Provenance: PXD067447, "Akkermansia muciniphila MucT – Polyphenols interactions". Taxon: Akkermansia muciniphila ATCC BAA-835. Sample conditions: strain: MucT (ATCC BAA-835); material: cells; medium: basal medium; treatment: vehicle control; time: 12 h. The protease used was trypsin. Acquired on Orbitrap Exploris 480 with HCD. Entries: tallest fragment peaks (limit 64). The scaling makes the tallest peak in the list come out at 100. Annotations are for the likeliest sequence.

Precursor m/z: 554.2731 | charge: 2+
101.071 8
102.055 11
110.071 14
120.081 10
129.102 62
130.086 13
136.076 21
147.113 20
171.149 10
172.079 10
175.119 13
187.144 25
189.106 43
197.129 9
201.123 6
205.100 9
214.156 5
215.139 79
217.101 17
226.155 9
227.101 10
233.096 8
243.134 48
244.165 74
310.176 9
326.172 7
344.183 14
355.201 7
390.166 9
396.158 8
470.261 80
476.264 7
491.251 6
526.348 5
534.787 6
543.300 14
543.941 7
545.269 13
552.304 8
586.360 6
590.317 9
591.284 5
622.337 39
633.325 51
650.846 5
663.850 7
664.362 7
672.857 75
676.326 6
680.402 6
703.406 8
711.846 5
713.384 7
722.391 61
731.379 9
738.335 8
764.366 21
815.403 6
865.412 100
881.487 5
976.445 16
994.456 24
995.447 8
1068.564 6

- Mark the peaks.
  immonium E at 102.055, y1-H2O at 129.102, y1-NH3 at 130.086, immonium Y at 136.076, y1 at 147.113, internal TM-CO at 205.100, a2 at 215.139, y2-H2O at 226.155, internal PE at 227.101, internal TM at 233.096, b2 at 243.134, y2 at 244.165, b3-H2O at 326.172, b3 at 344.183, y3-H2O at 355.201, internal YPE at 390.166, internal TMY at 396.158, y4 at 470.261, precursor-H2O²⁺ at 545.269, y5 at 633.325, y6 at 764.366, y7 at 865.412, y8-H2O at 976.445, y8 at 994.456

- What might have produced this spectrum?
  LETMYPEPK
Reliability: very high, 99%

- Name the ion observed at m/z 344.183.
  Identity of m/z 344.183: b3 - the first 3 residues (LET), charge 1+.

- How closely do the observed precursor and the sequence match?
  Referenced to the computed m/z of 554.2732, the error is -0.1 ppm.